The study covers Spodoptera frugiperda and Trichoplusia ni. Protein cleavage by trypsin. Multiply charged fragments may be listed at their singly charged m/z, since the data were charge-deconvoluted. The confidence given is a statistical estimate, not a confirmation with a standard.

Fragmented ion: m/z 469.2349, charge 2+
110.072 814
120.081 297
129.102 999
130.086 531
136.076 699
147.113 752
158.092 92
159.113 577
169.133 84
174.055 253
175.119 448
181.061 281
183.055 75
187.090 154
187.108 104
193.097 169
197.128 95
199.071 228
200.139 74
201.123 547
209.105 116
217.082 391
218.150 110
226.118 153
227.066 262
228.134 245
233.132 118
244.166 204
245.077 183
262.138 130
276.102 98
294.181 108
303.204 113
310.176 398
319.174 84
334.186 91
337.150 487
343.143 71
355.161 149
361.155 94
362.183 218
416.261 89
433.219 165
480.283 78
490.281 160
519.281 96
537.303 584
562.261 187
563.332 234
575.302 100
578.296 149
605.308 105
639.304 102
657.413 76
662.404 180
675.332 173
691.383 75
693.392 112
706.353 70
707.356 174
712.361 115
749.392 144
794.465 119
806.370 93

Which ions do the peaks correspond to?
{"147.113": "y1", "310.176": "y2", "480.283": "y4", "537.303": "y5", "693.392": "y7", "245.077": "b2", "129.102": "y1-H2O", "130.086": "y1-NH3", "227.066": "b2-H2O", "217.082": "a2", "228.134": "int GGL", "136.076": "imm(Y)"}

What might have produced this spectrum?
EDGVGGLYK [very high]

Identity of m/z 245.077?
That peak, m/z 245.077, is b2: the first 2 residues (ED), charge 1+.

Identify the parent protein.
Citrate transport protein (LOC118274561, A0A2H1V868, Spodoptera frugiperda), residues 181 to 189.